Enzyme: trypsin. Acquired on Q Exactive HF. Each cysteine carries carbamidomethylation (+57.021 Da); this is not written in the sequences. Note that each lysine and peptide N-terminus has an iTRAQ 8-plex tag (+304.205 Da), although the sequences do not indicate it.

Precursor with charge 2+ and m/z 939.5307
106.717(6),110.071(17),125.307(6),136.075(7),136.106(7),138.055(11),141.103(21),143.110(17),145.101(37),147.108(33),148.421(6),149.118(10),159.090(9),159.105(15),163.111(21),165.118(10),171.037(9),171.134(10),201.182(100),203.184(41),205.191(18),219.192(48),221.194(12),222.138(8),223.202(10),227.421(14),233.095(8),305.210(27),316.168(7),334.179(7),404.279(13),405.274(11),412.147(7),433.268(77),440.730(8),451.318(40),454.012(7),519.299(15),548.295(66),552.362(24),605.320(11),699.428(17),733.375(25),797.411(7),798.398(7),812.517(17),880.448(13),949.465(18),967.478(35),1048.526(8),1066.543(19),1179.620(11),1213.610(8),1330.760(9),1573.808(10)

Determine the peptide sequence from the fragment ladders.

At charge 2+, a precursor m/z of 939.5307 gives a neutral mass of 1877.047 Da.

y ions in order from the C-terminus, measured from water plus a proton (19.018):
y1 451.318: +432.300 = K(+304.21)
y2 552.362: +101.044 = T
y3 699.428: +147.066 = F
y4 812.517: +113.089 = L/I
y(n) 1330.760: +518.243 = residues not identified by this step
Delta mass, final y ion to intact peptide (MH+): 547.29 = a gap consistent with D + Q, or E + N, or G + W, after taking off the terminal +304.21

b series from the N-terminal end, starting value H+ (1.007):
b1 433.268: +432.261 = Q with the terminal +304.21
b2 548.295: +115.027 = D
b3 605.320: +57.025 = G
b4 733.375: +128.055 = Q
b5 880.448: +147.073 = F
b6 967.478: +87.030 = S
b7 1066.543: +99.065 = V
b8 1179.620: +113.077 = L/I
Gap from the last b ion to MH+ - H2O: 680.42 = residues not identified by this step

Peptide matched to the spectrum: QDGQFSVLFTK, computed mass 1877.051 Da. Note that the steps do not separate L from I.

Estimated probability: 99%
Peak identities: intact tag = 305.210, a1 = 405.274, b1 = 433.268, y1 = 451.318, b2 = 548.295, y2 = 552.362, b3 = 605.320, y3 = 699.428, b4 = 733.375, y4 = 812.517, b5 = 880.448, b6-H2O = 949.465, b6 = 967.478, b7-H2O = 1048.526, b7 = 1066.543, b8 = 1179.620, y9 = 1330.760